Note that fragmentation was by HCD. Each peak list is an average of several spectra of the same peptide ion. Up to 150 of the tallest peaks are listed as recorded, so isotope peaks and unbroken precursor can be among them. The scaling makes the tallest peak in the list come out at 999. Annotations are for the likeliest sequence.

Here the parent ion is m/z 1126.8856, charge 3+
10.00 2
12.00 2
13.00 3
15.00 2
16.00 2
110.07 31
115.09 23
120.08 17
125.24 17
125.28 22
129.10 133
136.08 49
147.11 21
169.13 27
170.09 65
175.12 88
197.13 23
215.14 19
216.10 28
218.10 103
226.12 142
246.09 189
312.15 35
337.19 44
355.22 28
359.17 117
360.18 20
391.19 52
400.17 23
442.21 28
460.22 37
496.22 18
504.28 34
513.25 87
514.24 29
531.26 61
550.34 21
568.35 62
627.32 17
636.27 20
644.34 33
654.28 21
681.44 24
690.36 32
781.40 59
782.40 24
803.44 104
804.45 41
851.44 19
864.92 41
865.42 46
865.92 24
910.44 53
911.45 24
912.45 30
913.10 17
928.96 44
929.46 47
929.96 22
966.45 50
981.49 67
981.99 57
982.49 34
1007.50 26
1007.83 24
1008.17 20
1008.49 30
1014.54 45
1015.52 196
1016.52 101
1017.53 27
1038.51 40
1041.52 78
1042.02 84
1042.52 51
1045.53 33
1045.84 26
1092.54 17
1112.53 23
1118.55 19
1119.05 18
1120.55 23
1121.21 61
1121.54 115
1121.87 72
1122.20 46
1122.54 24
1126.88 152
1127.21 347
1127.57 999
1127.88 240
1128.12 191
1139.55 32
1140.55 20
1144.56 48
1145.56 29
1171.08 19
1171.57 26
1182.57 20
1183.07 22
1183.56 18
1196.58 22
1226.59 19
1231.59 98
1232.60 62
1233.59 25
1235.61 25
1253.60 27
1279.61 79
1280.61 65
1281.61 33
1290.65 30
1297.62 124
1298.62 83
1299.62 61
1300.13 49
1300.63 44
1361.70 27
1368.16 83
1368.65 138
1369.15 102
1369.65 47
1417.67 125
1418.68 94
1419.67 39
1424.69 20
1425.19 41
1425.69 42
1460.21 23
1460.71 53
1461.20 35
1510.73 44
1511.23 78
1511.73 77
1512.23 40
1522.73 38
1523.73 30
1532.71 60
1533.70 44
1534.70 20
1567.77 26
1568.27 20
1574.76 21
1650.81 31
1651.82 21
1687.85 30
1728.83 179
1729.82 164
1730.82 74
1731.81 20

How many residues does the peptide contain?
Number of residues: 29.

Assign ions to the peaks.
mz,ion
175.12,y1
391.19,y3
504.28,y4
690.36,y5
803.44,y6
1015.52,y8
1144.56,y9
1231.59,y10
1417.67,y11
1532.71,y12
1728.83,y14
864.92,y14^2+
928.96,y15^2+
1041.52,y17^2+
1120.55,y19^2+
1171.08,y20^2+
1368.16,y23^2+
1424.69,y24^2+
1460.21,y25^2+
1510.73,y26^2+
1007.50,y26^3+
246.09,b2
359.17,b3
460.22,b4
531.26,b5
644.34,b6
781.40,b7
910.44,b8
1038.51,b9
1139.55,b10
1196.58,b11
1297.62,b12
1522.73,b14
1650.81,b15
981.49,b18^2+
1182.57,b21^2+
1226.59,y21-NH3^2+
442.21,b4-H2O
513.25,b5-H2O
627.32,b6-NH3
1279.61,b12-H2O
218.10,a2
1121.21,prec-NH3^3+
1126.88,prec^3+
169.13,int. PV-CO
197.13,int. PV
215.14,int. IT
226.12,int. PQ
312.15,int. PVD
496.22,int. HEQT
550.34,int. PQKPV
110.07,imm. H
360.18,b3 13C
514.24,b5-H2O 13C
782.40,b7 13C
804.45,y6 13C
865.42,y14^2+ 13C
865.92,y14^2+ 13C2
911.45,b8 13C
929.46,y15^2+ 13C
929.96,y15^2+ 13C2
981.99,b18^2+ 13C
982.49,b18^2+ 13C2
1007.83,y26^3+ 13C
1008.17,y26^3+ 13C2
1008.49,y26^3+ 13C3
1016.52,y8 13C
1017.53,y8 13C2
1042.02,y17^2+ 13C
1042.52,y17^2+ 13C2
1121.54,prec-NH3^3+ 13C
1121.87,prec-NH3^3+ 13C2
1122.20,prec-NH3^3+ 13C3
1127.21,prec^3+ 13C
1140.55,b10 13C
1145.56,y9 13C
1171.57,y20^2+ 13C
1183.07,b21^2+ 13C
1183.56,b21^2+ 13C2
1232.60,y10 13C
1233.59,y10 13C2
1280.61,b12-H2O 13C
1281.61,b12-H2O 13C2
1298.62,b12 13C
1299.62,b12 13C2
1300.63,b12 13C3
1368.65,y23^2+ 13C
1369.15,y23^2+ 13C2
1369.65,y23^2+ 13C3
1418.68,y11 13C
1419.67,y11 13C2
1425.19,y24^2+ 13C
1425.69,y24^2+ 13C2
1460.71,y25^2+ 13C
1461.20,y25^2+ 13C2
1511.23,y26^2+ 13C
1511.73,y26^2+ 13C2
1512.23,y26^2+ 13C3
1523.73,b14 13C
1533.70,y12 13C
1534.70,y12 13C2
1651.82,b15 13C
1729.82,y14 13C
1730.82,y14 13C2
1731.81,y14 13C3

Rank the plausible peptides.
NMITAIHEQTGTPQKPVDWSEPDLWISER
Chance of being right: 99%